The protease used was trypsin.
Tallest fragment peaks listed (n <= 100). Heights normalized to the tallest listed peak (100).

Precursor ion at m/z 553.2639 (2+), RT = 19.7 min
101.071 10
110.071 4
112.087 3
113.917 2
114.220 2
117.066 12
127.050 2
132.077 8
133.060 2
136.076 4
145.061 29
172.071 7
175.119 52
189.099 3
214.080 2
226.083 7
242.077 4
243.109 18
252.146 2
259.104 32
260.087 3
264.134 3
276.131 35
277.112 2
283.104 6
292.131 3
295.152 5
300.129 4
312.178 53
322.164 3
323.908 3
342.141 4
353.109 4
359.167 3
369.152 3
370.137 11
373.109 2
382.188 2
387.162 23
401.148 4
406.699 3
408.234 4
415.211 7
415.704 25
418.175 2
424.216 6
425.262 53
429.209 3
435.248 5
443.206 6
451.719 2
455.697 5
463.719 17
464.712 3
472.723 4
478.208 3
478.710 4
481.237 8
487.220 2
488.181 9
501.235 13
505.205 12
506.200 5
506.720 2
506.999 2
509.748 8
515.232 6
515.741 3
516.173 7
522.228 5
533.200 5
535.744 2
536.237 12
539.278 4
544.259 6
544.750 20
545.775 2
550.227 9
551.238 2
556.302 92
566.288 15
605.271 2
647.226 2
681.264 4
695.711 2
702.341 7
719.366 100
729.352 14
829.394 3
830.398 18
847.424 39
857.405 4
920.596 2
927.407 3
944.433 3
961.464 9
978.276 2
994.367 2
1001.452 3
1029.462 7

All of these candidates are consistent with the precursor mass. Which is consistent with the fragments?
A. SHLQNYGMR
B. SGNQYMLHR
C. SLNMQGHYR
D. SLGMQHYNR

Answer B: SGNQYMLHR. The matched b and y ions number 2 for A, 15 for B, 2 for C and 2 for D.

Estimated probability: 99%
Peaks accounted for: 101.071: immonium Q, 110.071: immonium H, 112.087: immonium R-NH3, 117.066: a2, 127.050: b2-H2O, 136.076: immonium Y, 145.061: b2, 172.071: int. GN, 175.119: y1, 242.077: b3-NH3, 243.109: int. NQ, 259.104: b3, 264.134: int. QY-CO, 292.131: int. QY, 295.152: y2-NH3, 300.129: int. GNQ, 312.178: y2, 359.167: a4, 369.152: b4-H2O, 370.137: b4-NH3, 382.188: int. MLH, 387.162: b4, 408.234: y3-NH3, 415.704: y6-NH3++, 424.216: y6++, 425.262: y3, 472.723: y7-NH3++, 481.237: y7++, 501.235: y8-NH3++, 509.748: y8++, 522.228: a5, 533.200: b5-NH3, 539.278: y4-NH3, 544.259: prec-H2O++, 544.750: prec-NH3++, 550.227: b5, 556.302: y4, 681.264: b6, 702.341: y5-NH3, 719.366: y5, 830.398: y6-NH3, 847.424: y6, 944.433: y7-NH3, 961.464: y7